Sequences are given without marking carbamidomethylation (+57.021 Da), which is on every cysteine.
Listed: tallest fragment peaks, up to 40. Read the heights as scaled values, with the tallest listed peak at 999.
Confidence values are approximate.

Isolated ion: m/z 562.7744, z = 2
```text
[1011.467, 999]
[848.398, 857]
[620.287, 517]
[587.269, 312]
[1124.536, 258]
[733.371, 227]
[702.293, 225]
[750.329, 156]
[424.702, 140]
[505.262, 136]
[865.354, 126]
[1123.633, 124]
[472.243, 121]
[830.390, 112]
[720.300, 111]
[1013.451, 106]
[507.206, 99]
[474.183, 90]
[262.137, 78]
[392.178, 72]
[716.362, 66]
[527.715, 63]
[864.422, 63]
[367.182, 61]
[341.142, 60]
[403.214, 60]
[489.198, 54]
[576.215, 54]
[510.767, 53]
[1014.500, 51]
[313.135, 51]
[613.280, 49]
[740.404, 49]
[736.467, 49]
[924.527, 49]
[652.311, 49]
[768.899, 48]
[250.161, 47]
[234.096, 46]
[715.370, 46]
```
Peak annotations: 262.137 y2; 367.182 y6++; 392.178 b3; 424.702 y7++; 474.183 internal DKDD; 505.262 b4; 507.206 internal YDLD; 620.287 b5; 715.370 y6-H2O; 733.371 y6; 830.390 y7-H2O; 848.398 y7; 1011.467 y8; 1124.536 precursor
Best match: LYDLDKDDK, 0.99
Modifications: none
Calculated monoisotopic mass: 1123.5397 Da
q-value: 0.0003
Taxon: Mus musculus
Observed mass: 1123.534 Da
Residues whose order the peaks leave open: K6-D7, D8-K9

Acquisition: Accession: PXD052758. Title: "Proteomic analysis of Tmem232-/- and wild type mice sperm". The origin of the sample is Mus musculus. The sample: material: sperm from caudal epididymis; time: 8 weeks old; multiplexed genotypes: Tmem232 knockout and wild type. The digesting enzyme was trypsin. The mass spectrometer was timsTOF Pro. Charge deconvolution was applied to those fragments whose charge was readable.